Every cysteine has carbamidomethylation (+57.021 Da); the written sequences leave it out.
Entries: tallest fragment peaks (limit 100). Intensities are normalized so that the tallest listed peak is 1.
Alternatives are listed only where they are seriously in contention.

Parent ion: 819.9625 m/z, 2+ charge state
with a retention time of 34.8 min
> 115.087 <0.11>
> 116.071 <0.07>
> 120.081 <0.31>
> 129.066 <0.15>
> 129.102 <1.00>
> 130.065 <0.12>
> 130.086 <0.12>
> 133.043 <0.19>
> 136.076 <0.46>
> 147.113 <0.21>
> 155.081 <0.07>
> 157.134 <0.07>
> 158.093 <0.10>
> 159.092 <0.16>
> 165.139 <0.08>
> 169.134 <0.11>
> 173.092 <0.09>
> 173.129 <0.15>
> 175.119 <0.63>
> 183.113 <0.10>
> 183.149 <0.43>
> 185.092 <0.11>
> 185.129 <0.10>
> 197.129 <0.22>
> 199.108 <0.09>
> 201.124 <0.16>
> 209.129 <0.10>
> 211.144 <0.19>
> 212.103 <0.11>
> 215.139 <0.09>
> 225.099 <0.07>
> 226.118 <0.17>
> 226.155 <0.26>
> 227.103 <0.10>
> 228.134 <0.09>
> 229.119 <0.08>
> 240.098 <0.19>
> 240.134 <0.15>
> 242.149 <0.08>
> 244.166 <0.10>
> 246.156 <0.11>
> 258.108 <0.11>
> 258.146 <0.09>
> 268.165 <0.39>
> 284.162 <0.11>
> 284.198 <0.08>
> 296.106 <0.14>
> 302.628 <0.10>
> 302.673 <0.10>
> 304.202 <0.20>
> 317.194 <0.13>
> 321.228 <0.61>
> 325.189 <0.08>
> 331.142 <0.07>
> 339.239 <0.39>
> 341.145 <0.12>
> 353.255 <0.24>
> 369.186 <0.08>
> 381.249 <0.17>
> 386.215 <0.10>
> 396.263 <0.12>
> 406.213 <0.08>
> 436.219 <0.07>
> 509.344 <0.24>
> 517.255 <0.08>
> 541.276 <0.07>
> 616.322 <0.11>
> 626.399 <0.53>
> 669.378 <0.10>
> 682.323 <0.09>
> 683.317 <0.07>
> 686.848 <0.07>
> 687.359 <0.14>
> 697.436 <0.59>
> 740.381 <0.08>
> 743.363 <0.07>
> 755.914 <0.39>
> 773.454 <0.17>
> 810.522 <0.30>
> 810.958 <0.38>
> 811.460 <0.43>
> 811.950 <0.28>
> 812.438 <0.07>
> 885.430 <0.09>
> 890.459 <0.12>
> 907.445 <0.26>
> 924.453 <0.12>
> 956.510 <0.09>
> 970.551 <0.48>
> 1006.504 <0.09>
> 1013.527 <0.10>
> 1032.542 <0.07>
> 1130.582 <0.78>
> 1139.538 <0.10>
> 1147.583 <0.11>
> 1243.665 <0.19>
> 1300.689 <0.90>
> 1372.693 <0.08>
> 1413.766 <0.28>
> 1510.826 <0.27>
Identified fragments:
| m/z | ion |
|---|---|
| 133.043 | immonium C(cam) |
| 157.134 | internal-IA-CO |
| 158.093 | y1-NH3 |
| 169.134 | internal-PV-CO |
| 175.119 | y1 |
| 183.149 | internal-PI-CO |
| 185.129 | internal-IA |
| 197.129 | internal-PV |
| 209.129 | b2-NH3 |
| 211.144 | internal-PI |
| 226.155 | b2 |
| 246.156 | y2 |
| 268.165 | internal-PIG |
| 284.198 | internal-IGL |
| 317.194 | y3 |
| 321.228 | b3-H2O |
| 331.142 | internal-GLC |
| 339.239 | b3 |
| 381.249 | internal-PIGL |
| 396.263 | b4 |
| 509.344 | b5 |
| 626.399 | y6 |
| 669.378 | b6 |
| 697.436 | y7 |
| 755.914 | y14++ |
| 810.522 | y8 |
| 810.958 | prec-H2O++ |
| 811.460 | prec-H2O++ iso1 |
| 970.551 | y9 |
| 1013.527 | b9 |
| 1130.582 | y10 |
| 1243.665 | y11 |
| 1300.689 | y12 |
| 1413.766 | y13 |
| 1510.826 | y14 |
Best match: KPIGLCCIAPVLAAR
How sure: very strong
Competing matches: none
Modified residues: only the fixed ones; Precursor mass error: -0.3 ppm; Intensity explained: 54%; Cleavages seen: 12 of 14; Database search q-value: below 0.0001; Taxon: Echinococcus multilocularis; Residues whose order the peaks leave open: P10-L12

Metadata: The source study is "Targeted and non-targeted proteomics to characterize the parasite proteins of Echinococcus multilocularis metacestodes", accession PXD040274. The biological source of the sample is Echinococcus multilocularis. Sample conditions: material: metacestode vesicle tissue; method: nanoLC C18, Q Exactive, data-dependent label-free. The proteins were cleaved with trypsin. Peptides were fragmented with HCD.